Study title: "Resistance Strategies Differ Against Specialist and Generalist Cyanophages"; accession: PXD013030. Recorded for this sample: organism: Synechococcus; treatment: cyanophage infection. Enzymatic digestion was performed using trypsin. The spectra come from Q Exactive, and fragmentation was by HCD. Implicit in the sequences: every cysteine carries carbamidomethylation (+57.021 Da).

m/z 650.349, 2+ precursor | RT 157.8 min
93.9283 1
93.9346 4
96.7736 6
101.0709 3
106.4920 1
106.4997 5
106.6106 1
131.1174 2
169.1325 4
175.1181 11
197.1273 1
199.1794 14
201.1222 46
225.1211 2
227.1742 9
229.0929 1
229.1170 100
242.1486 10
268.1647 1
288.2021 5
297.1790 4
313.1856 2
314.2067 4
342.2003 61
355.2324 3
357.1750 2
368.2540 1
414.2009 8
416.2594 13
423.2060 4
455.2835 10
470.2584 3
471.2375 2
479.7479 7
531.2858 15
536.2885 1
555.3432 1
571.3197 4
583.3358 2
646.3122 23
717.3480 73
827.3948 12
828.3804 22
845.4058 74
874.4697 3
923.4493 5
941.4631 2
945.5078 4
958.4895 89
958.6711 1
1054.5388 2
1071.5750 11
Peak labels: b2+ 229.1170, y8+ 958.4895, y7+ 845.4058, y6+ 717.3480, b3+ 342.2003, a2+ 201.1222, y5+ 646.3122, y7-NH3+ 828.3804, y4+ 531.2858, int. LI-CO 199.1794, y3+ 416.2594, y7-H2O+ 827.3948, y9+ 1071.5750, y1+ 175.1181, int. LQ 242.1486, b4+ 455.2835, int. LI 227.1742, y7-H2O++ 414.2009, y8++ 479.7479, y2+ 288.2021, a3+ 314.2067, y7++ 423.2060, int. ILQ 355.2324, imm. Q 101.0709, int. LQA 313.1856, y8-NH3++ 471.2375, y8-NH3+ 941.4631, y9-NH3+ 1054.5388, int. DQL 357.1750, b5+ 583.3358, y9++ 536.2885, a5+ 555.3432
Best match: DLILQADDQLR
P(correct): 0.99
Close rivals: n/a
Mods: none
Matched intensity: 92%
Bonds covered: 9 of 10
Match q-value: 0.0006